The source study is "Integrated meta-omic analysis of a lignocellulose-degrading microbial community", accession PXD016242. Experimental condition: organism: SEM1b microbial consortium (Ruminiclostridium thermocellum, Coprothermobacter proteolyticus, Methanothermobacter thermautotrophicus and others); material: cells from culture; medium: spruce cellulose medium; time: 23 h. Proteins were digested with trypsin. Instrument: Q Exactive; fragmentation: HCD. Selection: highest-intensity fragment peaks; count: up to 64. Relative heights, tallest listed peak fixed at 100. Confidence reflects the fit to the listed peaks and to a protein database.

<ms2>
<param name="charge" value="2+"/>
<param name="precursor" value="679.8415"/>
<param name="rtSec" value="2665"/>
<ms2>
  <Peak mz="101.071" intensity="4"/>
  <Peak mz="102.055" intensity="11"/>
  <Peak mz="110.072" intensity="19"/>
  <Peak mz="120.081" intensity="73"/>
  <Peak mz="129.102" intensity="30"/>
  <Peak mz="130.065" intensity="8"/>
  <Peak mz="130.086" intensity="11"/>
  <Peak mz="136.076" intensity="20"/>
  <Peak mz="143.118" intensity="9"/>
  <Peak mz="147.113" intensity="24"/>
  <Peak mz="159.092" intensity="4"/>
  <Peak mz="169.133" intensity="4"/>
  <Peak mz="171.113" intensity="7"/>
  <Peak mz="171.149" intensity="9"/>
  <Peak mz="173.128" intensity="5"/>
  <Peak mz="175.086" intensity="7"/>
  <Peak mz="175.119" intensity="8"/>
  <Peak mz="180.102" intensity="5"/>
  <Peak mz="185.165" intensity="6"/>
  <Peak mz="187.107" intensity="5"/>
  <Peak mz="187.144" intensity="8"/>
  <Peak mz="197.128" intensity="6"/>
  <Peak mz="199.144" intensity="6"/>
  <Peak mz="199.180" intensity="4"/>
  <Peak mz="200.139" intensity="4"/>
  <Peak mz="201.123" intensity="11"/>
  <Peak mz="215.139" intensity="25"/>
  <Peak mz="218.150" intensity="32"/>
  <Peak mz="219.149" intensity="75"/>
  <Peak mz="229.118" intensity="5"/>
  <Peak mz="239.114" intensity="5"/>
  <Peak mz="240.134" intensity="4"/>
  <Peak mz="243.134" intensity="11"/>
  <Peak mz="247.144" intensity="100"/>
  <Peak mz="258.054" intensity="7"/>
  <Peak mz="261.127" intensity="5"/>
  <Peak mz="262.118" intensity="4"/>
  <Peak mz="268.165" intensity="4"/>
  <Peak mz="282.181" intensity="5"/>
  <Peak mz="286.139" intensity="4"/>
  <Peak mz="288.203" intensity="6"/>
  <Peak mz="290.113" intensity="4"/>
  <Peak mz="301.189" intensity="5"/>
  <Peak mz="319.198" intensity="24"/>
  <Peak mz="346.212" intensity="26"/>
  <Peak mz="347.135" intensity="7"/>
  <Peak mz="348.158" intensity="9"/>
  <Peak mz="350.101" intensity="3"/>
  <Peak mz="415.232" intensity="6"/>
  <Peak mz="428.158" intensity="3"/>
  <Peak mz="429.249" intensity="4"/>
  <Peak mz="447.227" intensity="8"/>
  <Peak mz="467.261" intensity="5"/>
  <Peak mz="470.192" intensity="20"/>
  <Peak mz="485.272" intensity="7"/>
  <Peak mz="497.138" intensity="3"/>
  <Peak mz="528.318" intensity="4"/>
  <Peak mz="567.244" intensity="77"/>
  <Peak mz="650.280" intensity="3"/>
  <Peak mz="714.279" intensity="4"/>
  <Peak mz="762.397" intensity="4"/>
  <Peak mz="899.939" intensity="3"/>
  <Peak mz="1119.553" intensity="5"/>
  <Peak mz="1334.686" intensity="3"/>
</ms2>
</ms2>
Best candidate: VFVVSIM[+15.9949]PC[+47.9847]TAK
Match confidence: 90%
Next best: none in contention
Modifications: oxidation on M7 and trioxidation on C9
Formula: C59H99N13O19S2
Bond coverage: 8 of 11
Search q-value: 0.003
Source protein: Hydrogenase, Fe-only (Cthe_0342, A3DCA1)
Protein positions: 348-359
Species: Acetivibrio thermocellus
Neutral mass: 1357.668 Da
What each peak is: {"120.08": "immonium F", "129.10": "y1-H2O", "130.09": "y1-NH3", "147.11": "y1", "171.15": "internal VV-CO", "187.11": "internal VS", "199.14": "internal VV", "200.14": "y2-H2O", "201.12": "y2-NH3", "218.15": "y2", "219.15": "a2", "247.14": "b2", "261.13": "internal IM[+15.9949]", "301.19": "y3-H2O", "319.20": "y3", "346.21": "b3", "348.16": "internal SIM[+15.9949]", "350.10": "internal PC[+47.9847]T", "447.23": "internal VSIM[+15.9949]", "470.19": "y4", "497.14": "internal M[+15.9949]PC[+47.9847]T", "567.24": "y5", "650.28": "y6-CH4SO", "714.28": "y6"}